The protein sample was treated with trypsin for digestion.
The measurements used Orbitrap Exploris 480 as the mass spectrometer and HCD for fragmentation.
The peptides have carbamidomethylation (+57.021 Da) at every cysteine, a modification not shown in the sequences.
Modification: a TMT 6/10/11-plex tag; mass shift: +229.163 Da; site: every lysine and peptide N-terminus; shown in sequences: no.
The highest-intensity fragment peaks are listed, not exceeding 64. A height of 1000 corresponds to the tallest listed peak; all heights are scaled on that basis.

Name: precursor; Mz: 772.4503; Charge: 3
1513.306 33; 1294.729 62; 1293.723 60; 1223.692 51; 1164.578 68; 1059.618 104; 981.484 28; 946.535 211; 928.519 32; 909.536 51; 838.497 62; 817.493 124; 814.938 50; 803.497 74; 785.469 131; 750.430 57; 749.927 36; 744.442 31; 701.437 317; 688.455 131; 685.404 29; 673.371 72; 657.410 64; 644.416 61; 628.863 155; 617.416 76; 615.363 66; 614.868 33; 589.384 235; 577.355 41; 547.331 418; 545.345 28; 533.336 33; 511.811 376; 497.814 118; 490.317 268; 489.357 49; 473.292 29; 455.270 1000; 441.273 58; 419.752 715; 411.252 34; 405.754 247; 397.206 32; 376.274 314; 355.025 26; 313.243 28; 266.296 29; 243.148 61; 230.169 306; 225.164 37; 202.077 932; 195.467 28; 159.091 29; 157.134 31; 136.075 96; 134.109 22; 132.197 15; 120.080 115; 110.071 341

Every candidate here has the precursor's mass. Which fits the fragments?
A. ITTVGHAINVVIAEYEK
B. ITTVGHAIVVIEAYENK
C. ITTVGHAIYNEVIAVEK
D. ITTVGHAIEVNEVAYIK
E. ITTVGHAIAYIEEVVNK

E fits best. Series b and y, matched ions: 10 for A, 11 for B, 10 for C, 11 for D and 20 for E.

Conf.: 99%
Peak assignments:
110.07 imm(H)
136.08 imm(Y)
230.17 cleaved tag
376.27 y1
419.75 b6 2+
455.27 b7 2+
473.29 y2-NH3
490.32 y2
511.81 b8 2+
545.35 b3
547.33 b9 2+
589.38 y3
628.86 b10 2+
644.42 b4
685.40 b11 2+
688.46 y4
701.44 b5
749.93 b12 2+
750.43 b12 2+ M+1
817.49 y5
838.50 b6
909.54 b7
928.52 y6-H2O
946.54 y6
1059.62 y7
1293.72 y9
1294.73 y9 M+1